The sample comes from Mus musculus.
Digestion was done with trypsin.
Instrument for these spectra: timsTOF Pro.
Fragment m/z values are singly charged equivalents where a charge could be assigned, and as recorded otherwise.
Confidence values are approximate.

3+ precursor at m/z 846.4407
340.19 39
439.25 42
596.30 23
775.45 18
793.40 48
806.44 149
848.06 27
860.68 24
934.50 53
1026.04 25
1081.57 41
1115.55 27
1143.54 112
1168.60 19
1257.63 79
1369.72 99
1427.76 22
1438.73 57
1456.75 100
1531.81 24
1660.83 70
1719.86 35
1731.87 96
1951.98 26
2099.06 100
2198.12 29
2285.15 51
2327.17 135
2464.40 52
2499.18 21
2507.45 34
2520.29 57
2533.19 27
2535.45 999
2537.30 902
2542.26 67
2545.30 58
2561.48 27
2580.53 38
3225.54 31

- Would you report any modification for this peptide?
  Negative.

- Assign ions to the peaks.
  [(596.30, "y5"), (806.44, "y7"), (934.50, "y9"), (1081.57, "y10"), (1168.60, "y11"), (1531.81, "y14"), (1951.98, "y17"), (2099.06, "y18"), (2198.12, "y19"), (2327.17, "y20"), (340.19, "b3"), (439.25, "b4"), (1143.54, "b9"), (1369.72, "b11"), (1456.75, "b12"), (1660.83, "b14"), (1731.87, "b15"), (1438.73, "b12-H2O"), (793.40, "b13-H2O^2+"), (1115.55, "a9"), (2537.30, "precursor")]

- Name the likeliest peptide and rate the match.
  PLEVFQYEHILSFGAPLANTYK
Match probability: 99%
Competing matches: none found

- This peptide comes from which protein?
  Unconventional myosin-X (Myo10, F8VQB6), residues 1994 to 2015.

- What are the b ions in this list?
  b3, b4, b9, b11, b12, b14 and b15.

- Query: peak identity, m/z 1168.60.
  Ion: y11. m/z: 1168.60. Corresponds to the last 11 residues (SFGAPLANTYK), charge 1+.